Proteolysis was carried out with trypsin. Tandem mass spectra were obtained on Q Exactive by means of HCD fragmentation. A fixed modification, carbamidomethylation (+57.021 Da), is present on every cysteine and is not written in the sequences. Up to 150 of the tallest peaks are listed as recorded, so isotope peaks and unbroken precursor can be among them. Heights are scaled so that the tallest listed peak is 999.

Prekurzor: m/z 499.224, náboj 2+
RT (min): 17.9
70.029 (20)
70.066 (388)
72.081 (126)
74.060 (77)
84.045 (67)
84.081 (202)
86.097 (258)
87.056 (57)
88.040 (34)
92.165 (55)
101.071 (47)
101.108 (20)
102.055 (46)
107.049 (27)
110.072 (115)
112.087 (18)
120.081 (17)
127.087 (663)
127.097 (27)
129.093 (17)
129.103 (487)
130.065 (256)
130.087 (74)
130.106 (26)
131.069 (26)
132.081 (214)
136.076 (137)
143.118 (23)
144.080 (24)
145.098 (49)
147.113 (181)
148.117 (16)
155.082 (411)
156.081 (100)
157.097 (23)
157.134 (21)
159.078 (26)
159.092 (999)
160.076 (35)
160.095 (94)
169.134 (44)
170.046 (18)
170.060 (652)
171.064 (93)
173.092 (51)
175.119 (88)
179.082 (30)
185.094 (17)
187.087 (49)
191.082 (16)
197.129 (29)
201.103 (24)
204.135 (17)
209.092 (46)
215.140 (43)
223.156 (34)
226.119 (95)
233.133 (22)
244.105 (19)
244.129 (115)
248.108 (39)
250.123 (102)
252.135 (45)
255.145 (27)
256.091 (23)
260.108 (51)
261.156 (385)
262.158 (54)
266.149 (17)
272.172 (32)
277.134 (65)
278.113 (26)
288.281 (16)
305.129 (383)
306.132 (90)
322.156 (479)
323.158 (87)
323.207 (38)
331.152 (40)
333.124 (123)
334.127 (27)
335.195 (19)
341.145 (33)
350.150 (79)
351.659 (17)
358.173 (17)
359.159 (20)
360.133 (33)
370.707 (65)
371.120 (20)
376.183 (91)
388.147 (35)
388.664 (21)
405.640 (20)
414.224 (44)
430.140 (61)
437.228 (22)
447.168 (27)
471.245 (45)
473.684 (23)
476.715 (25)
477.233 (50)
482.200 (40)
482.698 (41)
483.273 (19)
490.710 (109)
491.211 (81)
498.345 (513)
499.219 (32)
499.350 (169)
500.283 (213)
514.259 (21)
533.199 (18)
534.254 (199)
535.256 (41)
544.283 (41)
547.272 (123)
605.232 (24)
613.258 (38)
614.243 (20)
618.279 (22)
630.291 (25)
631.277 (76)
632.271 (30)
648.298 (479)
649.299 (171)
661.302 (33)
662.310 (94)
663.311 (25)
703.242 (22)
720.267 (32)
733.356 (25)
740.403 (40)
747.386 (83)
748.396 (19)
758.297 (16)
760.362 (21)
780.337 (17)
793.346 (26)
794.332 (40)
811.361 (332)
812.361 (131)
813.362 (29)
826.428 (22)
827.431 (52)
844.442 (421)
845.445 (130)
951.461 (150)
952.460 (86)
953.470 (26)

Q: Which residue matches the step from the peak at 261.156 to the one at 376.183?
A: Here the gap is 115.027, a match for aspartate (D) with its residue mass of 115.027.

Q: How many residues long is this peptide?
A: Length: 8 residues.

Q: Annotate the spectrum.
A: [(147.11, "y1+ +K"), (261.16, "y2+ +N"), (376.18, "y3+ +D"), (477.23, "y4+ +T"), (534.25, "y5+ +G"), (648.30, "y6+ +N"), (811.36, "y7+ +Y"), (350.15, "b2+ +WY"), (129.10, "y1-H2O+"), (130.09, "y1-NH3+"), (244.13, "y2-NH3+"), (358.17, "y3-H2O+"), (359.16, "y3-NH3+"), (630.29, "y6-H2O+"), (631.28, "y6-NH3+"), (793.35, "y7-H2O+"), (794.33, "y7-NH3+"), (447.17, "b3-NH3+"), (605.23, "b5-NH3+"), (720.27, "b6-NH3+"), (322.16, "a2+"), (490.71, "prec-NH3++"), (388.15, "internal NGTD"), (74.06, "imm(T)"), (84.08, "imm(K-NH3)"), (87.06, "imm(N)"), (88.04, "imm(D)"), (101.11, "imm(K)"), (136.08, "imm(Y)"), (159.09, "imm(W)"), (130.11, "y1-H2O+ 13C"), (148.12, "y1+ 13C"), (160.10, "imm(W) 13C"), (262.16, "y2+ 13C"), (323.16, "a2+ 13C"), (491.21, "prec-NH3++ 13C"), (535.26, "y5+ 13C"), (649.30, "y6+ 13C"), (812.36, "y7+ 13C"), (813.36, "y7+ 13C2")]

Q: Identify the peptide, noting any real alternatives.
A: WYNGTDNK
Certainty: 0.99
Next best: nothing close
Looks chimeric with: GPPVTPSSEK [z=2] - b2+ 155.08, b3+ 252.14, y5+ 547.27, y7+ 747.39, y8+ 844.44